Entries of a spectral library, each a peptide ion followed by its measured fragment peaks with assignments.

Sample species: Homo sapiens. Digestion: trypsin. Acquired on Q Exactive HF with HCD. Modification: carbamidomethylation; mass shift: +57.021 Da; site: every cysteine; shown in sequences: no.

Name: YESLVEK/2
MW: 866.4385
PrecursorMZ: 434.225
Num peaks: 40
129.102 22 y1-H2O
130.086 13 y1-NH3
136.075 100 immonium Y
147.044 5
147.113 16 y1
187.107 5
187.144 4
200.012 4
201.123 8 internal-SL
202.086 3
208.953 9
210.949 23
212.947 7
215.138 3
217.015 4
219.043 3
229.117 5 internal-VE
231.053 4
240.133 3
243.017 10
247.050 3
253.037 4
257.160 3
258.144 12 y2-H2O
261.027 10
265.117 23 a2
275.170 4
276.154 7 y2
293.112 6 b2
322.916 3
346.208 6
375.223 3 y3
389.181 3
414.140 3
520.259 3
574.318 9
575.337 10 y5
633.346 4
703.360 6
704.377 8 y6
Reliability: secure

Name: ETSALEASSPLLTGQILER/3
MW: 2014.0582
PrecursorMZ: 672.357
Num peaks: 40
120.080 32
133.061 7
136.076 11
159.076 11 internal-SA
175.118 21 y1
183.149 16 internal-PL-CO
187.143 8 internal-LT-CO
197.128 7 internal-LT-H2O
200.139 18
211.144 12 internal-PL
215.127 9
215.139 11 internal-LT
228.134 10
243.133 13 internal-LE
300.117 10 b3-H2O
304.160 7 y2
325.149 8
341.126 20
343.160 11 internal-ASSP
353.147 10
371.101 69
371.156 16 b4-H2O
389.112 15
417.245 13 y3
484.242 9 b5-H2O
494.198 9
515.218 12
523.207 100
530.329 14 y4
555.176 7
561.335 7 y10-H2O++
570.342 8 y10++
585.292 7
613.279 8 b6-H2O
658.388 9 y5
715.408 56 y6
816.454 69 y7
840.373 9
929.538 36 y8
1139.671 13 y10
Reliability: secure

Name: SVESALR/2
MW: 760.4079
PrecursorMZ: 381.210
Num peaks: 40
129.102 4
136.075 5
137.059 3
147.113 2
156.076 5
156.113 2
157.133 23 internal-AL-CO
158.092 4 y1-NH3
159.112 100 a2
173.080 2
175.118 26 y1
182.128 2
185.128 11 internal-AL
187.107 17 b2
187.143 8
201.122 2
209.076 6
211.027 2
213.097 2
229.038 6
235.054 4
235.143 2
246.126 2
253.017 2
270.107 3 internal-ESA-H2O
271.175 7 y2-NH3
288.118 3 internal-ESA
288.202 6 y2
297.155 2
359.239 3 y3
361.116 3
363.067 6
431.206 2
446.270 21 y4
448.232 12
557.302 11 y5-H2O
559.261 4
575.313 61 y5
577.273 38
648.311 55
Reliability: secure

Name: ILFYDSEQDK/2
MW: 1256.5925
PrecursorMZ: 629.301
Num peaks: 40
120.081 63 immonium F
129.102 31 y1-H2O
136.075 36 immonium Y
147.113 24 y1
157.134 30
173.128 20
175.118 36
180.101 57
185.128 23
199.180 100 a2
201.123 14
227.175 40 b2
254.150 13
261.126 26
283.143 20
284.195 13
286.139 23
295.084 17
311.078 64
313.094 14
327.052 33
337.095 67
350.137 14
355.070 45
355.102 13
424.189 14
591.168 24
606.272 26 y5
620.312 19
645.367 21
719.383 33
721.297 38 y6
832.466 14
855.501 55
856.344 14
857.356 16
884.357 42 y7
995.528 35
1031.428 59 y8
1071.578 14
Reliability: secure

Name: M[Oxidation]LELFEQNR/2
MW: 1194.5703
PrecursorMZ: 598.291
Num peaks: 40
120.081 55 immonium F
129.102 67
130.086 46
131.118 48
136.076 100
147.113 89
169.133 31
175.119 38 y1
182.081 43
197.128 33 b2-CH4SO
200.139 24
207.112 24
215.139 34
225.123 22
233.131 66 a2
239.115 21
242.148 28
258.144 38
261.126 40 b2
276.154 37
311.079 54
326.042 28
327.052 37
328.223 21
375.222 29
379.220 43
381.166 28
390.168 30 b3
439.163 57
467.788 27
476.795 40
687.382 33
693.329 53 y5
708.382 29
757.433 29
800.466 33
806.411 55 y6
815.523 35
935.457 63 y7
954.418 36
Reliability: secure